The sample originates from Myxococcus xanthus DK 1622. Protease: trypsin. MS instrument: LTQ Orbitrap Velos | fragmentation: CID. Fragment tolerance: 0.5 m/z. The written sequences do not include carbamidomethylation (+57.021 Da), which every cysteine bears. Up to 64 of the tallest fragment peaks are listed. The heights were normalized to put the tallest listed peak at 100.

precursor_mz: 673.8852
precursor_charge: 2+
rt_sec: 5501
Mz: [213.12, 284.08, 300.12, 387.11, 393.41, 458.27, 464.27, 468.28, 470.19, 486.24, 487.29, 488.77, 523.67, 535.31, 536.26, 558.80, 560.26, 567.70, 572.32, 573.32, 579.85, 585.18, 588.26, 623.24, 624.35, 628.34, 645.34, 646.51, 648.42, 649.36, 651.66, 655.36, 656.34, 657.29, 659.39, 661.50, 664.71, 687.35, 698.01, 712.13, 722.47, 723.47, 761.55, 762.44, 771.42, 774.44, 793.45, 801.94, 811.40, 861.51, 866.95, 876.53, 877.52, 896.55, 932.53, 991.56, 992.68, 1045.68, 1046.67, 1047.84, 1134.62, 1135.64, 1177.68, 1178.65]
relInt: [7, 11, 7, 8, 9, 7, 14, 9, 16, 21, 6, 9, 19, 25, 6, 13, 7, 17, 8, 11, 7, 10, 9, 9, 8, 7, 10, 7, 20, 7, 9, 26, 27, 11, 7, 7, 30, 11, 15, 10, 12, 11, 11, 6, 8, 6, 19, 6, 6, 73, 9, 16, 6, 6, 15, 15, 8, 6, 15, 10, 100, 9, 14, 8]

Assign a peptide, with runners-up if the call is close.
LVSDAPLYDLLK
How sure: 98%

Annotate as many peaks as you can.
y10 (1134.62); y7 (861.51); precursor-H2O++ (664.71); b5 (486.24); y8 (932.53); b5-H2O (468.28); y10 iso1 (1135.64); a4 (387.11); b2 (213.12); b3 (300.12); a5 (458.27); b5 iso1 (487.29)

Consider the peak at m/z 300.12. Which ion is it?
The annotation at m/z 300.12 is b3, which stands for the first 3 residues (LVS), charge 1+.

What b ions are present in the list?
b2, b3 and b5.

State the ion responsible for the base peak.
m/z 1134.62 represents y10, namely the last 10 residues (SDAPLYDLLK), charge 1+.